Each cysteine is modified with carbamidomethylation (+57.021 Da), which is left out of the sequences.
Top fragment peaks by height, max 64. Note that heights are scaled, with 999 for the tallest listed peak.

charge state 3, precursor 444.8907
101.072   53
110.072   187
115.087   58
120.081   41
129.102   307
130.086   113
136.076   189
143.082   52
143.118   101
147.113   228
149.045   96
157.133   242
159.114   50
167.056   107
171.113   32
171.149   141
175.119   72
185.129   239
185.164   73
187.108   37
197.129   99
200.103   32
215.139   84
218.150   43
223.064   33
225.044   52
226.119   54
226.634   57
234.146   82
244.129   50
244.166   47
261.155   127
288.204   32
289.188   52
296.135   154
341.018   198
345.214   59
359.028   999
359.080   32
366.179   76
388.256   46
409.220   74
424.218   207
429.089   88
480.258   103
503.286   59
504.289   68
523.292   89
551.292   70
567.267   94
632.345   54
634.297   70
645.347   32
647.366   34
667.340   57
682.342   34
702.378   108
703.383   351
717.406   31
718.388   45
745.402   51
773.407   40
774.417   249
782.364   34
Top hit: TGHIAADGSVYNK
Conf.: 99%
Other contenders: -
Modified residues: none
Chemical formula: C57H89N17O20
Calculated monoisotopic mass: 1331.6470 Da
Error: +2.5 ppm
Backbone bonds with an ion: 9 of 12
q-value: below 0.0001
Observed mass: 1331.650 Da
Order taken from the database: T1-H3, G8-S9
Ion assignments:
101.072   53 = ?
110.072   187 = Imm-H
115.087   58 = ?
120.081   41 = ?
129.102   307 = y1-H2O
130.086   113 = y1-NH3
136.076   189 = Imm-Y
143.082   52 = ?
143.118   101 = ?
147.113   228 = y1
149.045   96 = ?
157.133   242 = ?
159.114   50 = ?
167.056   107 = ?
171.113   32 = ?
171.149   141 = ?
175.119   72 = ?
185.129   239 = ?
185.164   73 = ?
187.108   37 = ?
197.129   99 = ?
200.103   32 = ?
215.139   84 = ?
218.150   43 = ?
223.064   33 = ?
225.044   52 = ?
226.119   54 = ?
226.634   57 = ?
234.146   82 = ?
244.129   50 = y2-NH3
244.166   47 = ?
261.155   127 = y2
288.204   32 = ?
289.188   52 = ?
296.135   154 = b3
341.018   198 = ?
345.214   59 = ?
359.028   999 = ?
359.080   32 = ?
366.179   76 = ?
388.256   46 = ?
409.220   74 = b4
424.218   207 = y3
429.089   88 = ?
480.258   103 = b5
503.286   59 = ?
504.289   68 = ?
523.292   89 = y4
551.292   70 = b6
567.267   94 = ?
632.345   54 = ?
634.297   70 = ?
645.347   32 = ?
647.366   34 = ?
667.340   57 = y6
682.342   34 = ?
702.378   108 = ?
703.383   351 = ?
717.406   31 = ?
718.388   45 = ?
745.402   51 = ?
773.407   40 = ?
774.417   249 = ?
782.364   34 = y7

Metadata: Protease for the digest: trypsin. Fragmented by HCD.